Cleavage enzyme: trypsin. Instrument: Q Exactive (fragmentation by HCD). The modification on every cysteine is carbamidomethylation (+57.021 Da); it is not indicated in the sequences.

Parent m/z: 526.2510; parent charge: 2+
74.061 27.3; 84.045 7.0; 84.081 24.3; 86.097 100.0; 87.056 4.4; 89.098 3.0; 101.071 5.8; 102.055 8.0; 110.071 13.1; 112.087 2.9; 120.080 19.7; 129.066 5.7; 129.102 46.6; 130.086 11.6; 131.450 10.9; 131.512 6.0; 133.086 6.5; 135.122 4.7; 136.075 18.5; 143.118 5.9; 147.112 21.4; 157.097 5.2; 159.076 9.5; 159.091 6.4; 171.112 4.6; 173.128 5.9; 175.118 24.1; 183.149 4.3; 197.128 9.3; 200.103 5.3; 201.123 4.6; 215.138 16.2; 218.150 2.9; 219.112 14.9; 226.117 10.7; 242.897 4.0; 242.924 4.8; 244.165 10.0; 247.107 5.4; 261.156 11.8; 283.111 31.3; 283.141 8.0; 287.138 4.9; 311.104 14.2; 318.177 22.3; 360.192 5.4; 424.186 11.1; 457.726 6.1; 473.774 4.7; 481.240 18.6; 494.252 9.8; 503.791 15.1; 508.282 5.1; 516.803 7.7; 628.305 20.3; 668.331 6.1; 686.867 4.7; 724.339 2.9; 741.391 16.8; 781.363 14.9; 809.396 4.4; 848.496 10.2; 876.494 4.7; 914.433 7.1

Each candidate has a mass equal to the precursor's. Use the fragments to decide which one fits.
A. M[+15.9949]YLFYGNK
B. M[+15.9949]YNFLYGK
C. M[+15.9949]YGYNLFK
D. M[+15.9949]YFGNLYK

Candidate A.

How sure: secure
Ion assignments: 86.097 = imm. L/I, 129.102 = y1-H2O, 283.111 = a2, 84.081 = imm. K-NH3, 318.177 = y3, 147.112 = y1, 628.305 = y5, 120.080 = imm. F, 481.240 = y4, 136.075 = imm. Y, 741.391 = y6, 311.104 = b2, 261.156 = y2, 130.086 = y1-NH3, 424.186 = b3, 494.252 = prec-CH4SO^2, 360.192 = b3-CH4SO, 247.107 = b2-CH4SO, 87.056 = imm. N